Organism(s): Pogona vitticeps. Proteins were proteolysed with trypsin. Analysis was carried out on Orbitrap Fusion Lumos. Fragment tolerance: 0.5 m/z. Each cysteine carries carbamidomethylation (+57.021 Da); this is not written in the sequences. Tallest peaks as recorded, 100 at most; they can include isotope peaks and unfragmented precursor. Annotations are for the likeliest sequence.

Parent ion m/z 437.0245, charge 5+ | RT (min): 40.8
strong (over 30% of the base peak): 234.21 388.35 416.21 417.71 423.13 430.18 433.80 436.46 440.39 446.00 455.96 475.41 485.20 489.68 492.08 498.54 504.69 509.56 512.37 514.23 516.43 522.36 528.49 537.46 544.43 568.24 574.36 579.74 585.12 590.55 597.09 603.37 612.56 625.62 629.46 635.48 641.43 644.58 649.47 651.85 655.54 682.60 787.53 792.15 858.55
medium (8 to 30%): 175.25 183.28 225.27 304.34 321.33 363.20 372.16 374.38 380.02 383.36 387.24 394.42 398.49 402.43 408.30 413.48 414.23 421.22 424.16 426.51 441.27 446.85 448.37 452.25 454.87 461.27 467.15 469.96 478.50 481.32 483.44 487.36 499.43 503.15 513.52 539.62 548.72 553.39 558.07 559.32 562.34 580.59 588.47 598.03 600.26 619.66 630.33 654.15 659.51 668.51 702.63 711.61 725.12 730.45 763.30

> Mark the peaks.
175.25 y1 | 388.35 y3 | 516.43 y4 | 629.46 y5 | 730.45 y6 | 787.53 y7 | 858.55 y8 | 498.54 y9++ | 579.74 y10++ | 644.58 y11++ | 792.15 y14++ | 512.37 b9++ | 433.80 parent-H2O^5

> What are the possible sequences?
LNFSHGTHEYHAGTIKNVR [firm]

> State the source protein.
Pyruvate kinase (PKM, A0ABM5EXZ5), residues 112 to 130.

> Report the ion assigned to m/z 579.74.
The peak at m/z 579.74 is assigned to y10++, which represents the last 10 residues (YHAGTIKNVR), charge 2+.

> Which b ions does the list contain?
b9.

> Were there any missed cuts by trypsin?
Number missed: 1, directly after K16.